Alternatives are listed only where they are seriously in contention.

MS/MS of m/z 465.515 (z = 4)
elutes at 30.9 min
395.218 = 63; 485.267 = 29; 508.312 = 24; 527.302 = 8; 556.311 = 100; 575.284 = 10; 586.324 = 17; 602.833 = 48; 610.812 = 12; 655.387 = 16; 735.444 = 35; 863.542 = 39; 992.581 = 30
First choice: NKIEAVDPEKNLITFK
Estimated confidence: 0.90
Calculated monoisotopic mass: 1858.0200 Da; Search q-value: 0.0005; From protein: MLP-like protein 43 (MLP43, Q9SSK5); Residues: 75-90; Organism: Arabidopsis thaliana; Observed mass: 1858.031 Da
Ions assigned:
* 556.311 = b_5
* 602.833 = y_10^2+
* 863.542 = y_7
* 735.444 = y_6
* 992.581 = y_8
* 485.267 = b_4
* 508.312 = y_4
* 655.387 = b_6
* 610.812 = b_11-H2O^2+

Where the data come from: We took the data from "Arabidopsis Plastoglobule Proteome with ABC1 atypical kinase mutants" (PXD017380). Sample source (organism): Arabidopsis thaliana. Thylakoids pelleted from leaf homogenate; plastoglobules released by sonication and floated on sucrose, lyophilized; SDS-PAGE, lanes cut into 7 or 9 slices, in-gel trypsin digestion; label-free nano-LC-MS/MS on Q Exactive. Conditions of this sample: strain: Col-0; time: 2.5 weeks growth; medium: soil, 16 hour photoperiod. The digesting enzyme was trypsin. Mass spectrometer: Q Exactive.